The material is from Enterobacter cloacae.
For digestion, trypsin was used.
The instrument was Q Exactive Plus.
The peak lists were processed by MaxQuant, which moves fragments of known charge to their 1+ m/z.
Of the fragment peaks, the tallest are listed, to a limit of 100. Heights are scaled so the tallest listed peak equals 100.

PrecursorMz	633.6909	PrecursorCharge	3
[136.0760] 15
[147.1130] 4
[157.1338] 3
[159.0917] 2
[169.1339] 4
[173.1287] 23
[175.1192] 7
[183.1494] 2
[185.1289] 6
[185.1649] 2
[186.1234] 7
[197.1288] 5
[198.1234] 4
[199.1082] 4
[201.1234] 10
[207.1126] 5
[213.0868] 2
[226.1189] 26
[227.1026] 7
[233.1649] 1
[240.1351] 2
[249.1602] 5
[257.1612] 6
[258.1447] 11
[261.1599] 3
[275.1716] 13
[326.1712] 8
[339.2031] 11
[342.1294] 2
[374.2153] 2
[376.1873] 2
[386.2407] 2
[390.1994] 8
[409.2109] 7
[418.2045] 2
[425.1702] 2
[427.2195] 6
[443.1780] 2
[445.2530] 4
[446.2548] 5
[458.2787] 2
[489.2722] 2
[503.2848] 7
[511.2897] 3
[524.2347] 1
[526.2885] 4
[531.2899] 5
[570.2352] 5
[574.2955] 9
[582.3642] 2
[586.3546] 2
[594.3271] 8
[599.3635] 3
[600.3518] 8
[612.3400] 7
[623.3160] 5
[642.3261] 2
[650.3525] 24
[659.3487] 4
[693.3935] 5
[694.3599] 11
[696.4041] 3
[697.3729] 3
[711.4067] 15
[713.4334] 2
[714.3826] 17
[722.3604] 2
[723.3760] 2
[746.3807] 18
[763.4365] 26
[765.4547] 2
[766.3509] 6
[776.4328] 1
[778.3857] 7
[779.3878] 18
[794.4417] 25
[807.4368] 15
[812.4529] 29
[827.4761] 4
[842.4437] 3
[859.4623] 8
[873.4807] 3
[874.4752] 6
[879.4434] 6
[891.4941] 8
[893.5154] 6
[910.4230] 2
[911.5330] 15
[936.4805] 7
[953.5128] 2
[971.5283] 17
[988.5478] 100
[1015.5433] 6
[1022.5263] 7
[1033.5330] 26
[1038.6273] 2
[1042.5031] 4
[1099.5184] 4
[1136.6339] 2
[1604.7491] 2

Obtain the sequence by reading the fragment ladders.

Neutral precursor mass: 1898.051 Da, from m/z 633.6909 at charge 3+.

We read the y series from the C-terminus, starting from water plus a proton (19.018):
y1 147.1130: +128.0952 = K
y2 275.1716: +128.0586 = Q
y3 390.1994: +115.0278 = D
y4 503.2848: +113.0854 = L/I
y5 650.3525: +147.0677 = F
y6 763.4365: +113.0840 = L/I
y7 891.4941: +128.0576 = Q
y8 988.5478: +97.0537 = P
Whole peptide (MH+) minus the last y ion: 910.51 = a gap, not read here

The b-ion series, read from the N-terminus, with a start of 1.007 (one proton):
b2 201.1234: +200.1161 = maybe L/I + S, or T + V; order not shown
b3 258.1447: +57.0213 = G
b4 386.2407: +128.0960 = K
b6 582.3642: +196.1235 = maybe P + V; order not shown
b7 711.4067: +129.0425 = E
b8 812.4529: +101.0462 = T
b ion 1136.6339: +324.1810 = a gap, not read here

b 812.4529 plus y 988.5478 differs from the neutral mass plus two protons by 99.06 = V

These steps get as far as (200.1161 Da)GK(196.1235 Da)ETVPQLFLDQK, leaving the gaps open. L = Leu or Ile.

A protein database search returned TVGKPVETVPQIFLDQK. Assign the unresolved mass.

- TV: calculated 200.116, observed 200.1161
- PV: calculated 196.121, observed 196.1235
Whole peptide: calculated 1898.051 Da, measured 1898.051.

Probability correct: 99%
Peak identities:
147.1130 → y1
275.1716 → y2
390.1994 → y3
503.2848 → y4
650.3525 → y5
763.4365 → y6
891.4941 → y7
446.2548 → y7 2+
988.5478 → y8
201.1234 → b2
258.1447 → b3
386.2407 → b4
582.3642 → b6
711.4067 → b7
812.4529 → b8
1136.6339 → b11
257.1612 → y2-H2O
873.4807 → y7-H2O
874.4752 → y7-NH3
971.5283 → y8-NH3
240.1351 → b3-H2O
693.3935 → b7-H2O
794.4417 → b8-H2O
893.5154 → b9-H2O
173.1287 → a2
169.1339 → int PV-CO
186.1234 → int GK
197.1288 → int PV
198.1234 → int PQ-CO
226.1189 → int PQ
233.1649 → int IF-CO
261.1599 → int IF
326.1712 → int PVE
339.2031 → int PQI
376.1873 → int FLD
427.2195 → int PVET
489.2722 → int IFLD
526.2885 → int PVETV
599.3635 → int PQIFL
714.3826 → int PQIFLD